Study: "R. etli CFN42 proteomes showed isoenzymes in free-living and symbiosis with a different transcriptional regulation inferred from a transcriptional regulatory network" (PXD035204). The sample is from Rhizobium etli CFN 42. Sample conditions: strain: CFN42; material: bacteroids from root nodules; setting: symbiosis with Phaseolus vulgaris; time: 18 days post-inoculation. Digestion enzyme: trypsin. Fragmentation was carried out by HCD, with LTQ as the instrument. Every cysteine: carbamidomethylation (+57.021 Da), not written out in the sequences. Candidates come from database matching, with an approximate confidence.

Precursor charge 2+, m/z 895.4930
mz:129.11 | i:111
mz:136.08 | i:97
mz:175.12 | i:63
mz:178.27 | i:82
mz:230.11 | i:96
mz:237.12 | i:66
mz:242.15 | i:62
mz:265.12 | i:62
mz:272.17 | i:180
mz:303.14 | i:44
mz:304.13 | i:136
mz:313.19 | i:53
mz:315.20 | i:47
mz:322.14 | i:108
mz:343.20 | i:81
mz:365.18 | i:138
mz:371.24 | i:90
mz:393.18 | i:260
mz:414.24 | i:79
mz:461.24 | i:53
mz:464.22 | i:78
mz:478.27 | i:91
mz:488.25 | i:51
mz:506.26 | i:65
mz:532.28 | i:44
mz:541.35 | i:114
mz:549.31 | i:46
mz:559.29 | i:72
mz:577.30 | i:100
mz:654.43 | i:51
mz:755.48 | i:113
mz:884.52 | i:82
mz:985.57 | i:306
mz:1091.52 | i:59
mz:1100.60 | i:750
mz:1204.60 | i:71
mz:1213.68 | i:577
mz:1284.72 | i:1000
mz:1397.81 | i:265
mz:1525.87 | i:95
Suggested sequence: YTGAIAIDTETLGLVPR
Assignment confidence: 0.99
Calculated monoisotopic mass: 1788.9622 Da | Error: +5.2 ppm | Intensity explained: 89% | Cleavages seen: 14 of 16 | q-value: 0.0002 | Species: Rhizobium etli | Measured neutral mass: 1788.971 Da | Residues the ladder does not order: Y1-T2, G13-L14
Fragment assignments: [(175.12, "y1+"), (272.17, "y2+"), (371.24, "y3+"), (541.35, "y5+"), (654.43, "y6+"), (755.48, "y7+"), (884.52, "y8+"), (985.57, "y9+"), (1100.60, "y10+"), (1213.68, "y11+"), (1284.72, "y12+"), (1397.81, "y13+"), (1525.87, "y15+"), (265.12, "b2+"), (322.14, "b3+"), (393.18, "b4+"), (506.26, "b5+"), (577.30, "b6+"), (304.13, "b3-H2O+"), (488.25, "b5-H2O+"), (559.29, "b6-H2O+"), (237.12, "a2+"), (365.18, "a4+"), (478.27, "a5+"), (549.31, "a6+"), (230.11, "int(TGA)"), (242.15, "int(GAI)"), (313.19, "int(GAIA)"), (343.20, "int(TGAI)"), (136.08, "immonium Y")]